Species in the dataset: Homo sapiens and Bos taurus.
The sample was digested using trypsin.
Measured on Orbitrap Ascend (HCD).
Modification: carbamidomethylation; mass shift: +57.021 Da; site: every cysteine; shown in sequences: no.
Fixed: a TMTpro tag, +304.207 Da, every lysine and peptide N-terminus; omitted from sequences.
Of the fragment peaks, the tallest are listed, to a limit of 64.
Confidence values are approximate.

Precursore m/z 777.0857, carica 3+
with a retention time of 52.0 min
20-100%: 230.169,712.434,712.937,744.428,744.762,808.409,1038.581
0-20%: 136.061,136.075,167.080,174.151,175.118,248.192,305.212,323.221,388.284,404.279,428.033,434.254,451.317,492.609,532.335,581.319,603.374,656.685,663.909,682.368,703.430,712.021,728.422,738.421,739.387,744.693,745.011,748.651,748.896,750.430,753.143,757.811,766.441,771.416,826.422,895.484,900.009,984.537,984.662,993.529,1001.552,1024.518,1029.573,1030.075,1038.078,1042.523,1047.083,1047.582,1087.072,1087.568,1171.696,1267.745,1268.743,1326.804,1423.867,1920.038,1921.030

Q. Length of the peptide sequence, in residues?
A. 13 residues.

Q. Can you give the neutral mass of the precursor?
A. Subtract 1.00728 from the m/z and multiply the result by 3: 2328.235 Da.

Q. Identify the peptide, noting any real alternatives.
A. EFTGS(ph)PPSSATKK
Est. probability: 99%

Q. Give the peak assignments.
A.
451.317  y1
984.662  y3
1326.804  y7
663.909  y7++
1423.867  y8
712.434  y8++
434.254  b1
581.319  b2
682.368  b3
739.387  b4
703.430  y8-H2O++
808.409  b5-H3PO4
744.428  prec-H3PO4+++
771.416  prec-NH3+++
305.212  tag ion
712.937  y8++ M+1
744.762  prec-H3PO4+++ M+1

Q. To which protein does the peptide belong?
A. TBC1 domain family member 5 (TBC1D5, Q92609, Homo sapiens), residues 550 to 562.

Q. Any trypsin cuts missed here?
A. 1 skipped, after K12.